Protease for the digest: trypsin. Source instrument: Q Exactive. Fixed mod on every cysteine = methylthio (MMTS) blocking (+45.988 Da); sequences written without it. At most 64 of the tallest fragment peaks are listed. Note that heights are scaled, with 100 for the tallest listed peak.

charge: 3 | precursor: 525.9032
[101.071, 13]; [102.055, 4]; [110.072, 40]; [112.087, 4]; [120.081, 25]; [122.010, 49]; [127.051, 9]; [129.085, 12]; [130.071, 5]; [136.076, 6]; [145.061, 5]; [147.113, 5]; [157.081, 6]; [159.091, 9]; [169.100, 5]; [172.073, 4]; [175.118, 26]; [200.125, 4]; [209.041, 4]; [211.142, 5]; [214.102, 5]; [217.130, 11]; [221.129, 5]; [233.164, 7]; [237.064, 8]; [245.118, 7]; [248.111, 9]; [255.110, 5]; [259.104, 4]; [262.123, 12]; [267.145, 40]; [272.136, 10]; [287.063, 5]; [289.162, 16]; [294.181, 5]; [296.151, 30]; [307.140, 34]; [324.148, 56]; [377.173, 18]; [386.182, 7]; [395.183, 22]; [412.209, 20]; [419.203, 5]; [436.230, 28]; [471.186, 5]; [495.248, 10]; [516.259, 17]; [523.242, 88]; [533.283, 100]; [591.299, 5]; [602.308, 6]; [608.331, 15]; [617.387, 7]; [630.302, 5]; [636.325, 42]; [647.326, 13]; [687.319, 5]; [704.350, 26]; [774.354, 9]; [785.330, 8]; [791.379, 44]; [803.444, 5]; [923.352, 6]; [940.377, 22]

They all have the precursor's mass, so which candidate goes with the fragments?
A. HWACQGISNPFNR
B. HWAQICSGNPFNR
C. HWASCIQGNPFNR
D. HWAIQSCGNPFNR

B, i.e. HWAQICSGNPFNR.

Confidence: firm, 99%
Ion assignments:
m/z 175.12: y1
m/z 289.16: y2
m/z 436.23: y3
m/z 533.28: y4
m/z 267.15: y4 2+
m/z 647.33: y5
m/z 704.35: y6
m/z 791.38: y7
m/z 940.38: y8
m/z 324.15: b2
m/z 395.18: b3
m/z 523.24: b4
m/z 262.12: b4 2+
m/z 636.33: b5
m/z 272.14: y2-NH3
m/z 419.20: y3-NH3
m/z 516.26: y4-NH3
m/z 630.30: y5-NH3
m/z 687.32: y6-NH3
m/z 774.35: y7-NH3
m/z 923.35: y8-NH3
m/z 377.17: b3-H2O
m/z 296.15: a2
m/z 495.25: a4
m/z 608.33: a5
m/z 127.05: internal-SG-H2O
m/z 145.06: internal-SG
m/z 172.07: internal-GN
m/z 259.10: internal-SGN
m/z 386.18: internal-WAQ
m/z 101.07: imm(Q)
m/z 110.07: imm(H)
m/z 112.09: imm(R-NH3)
m/z 120.08: imm(F)
m/z 159.09: imm(W)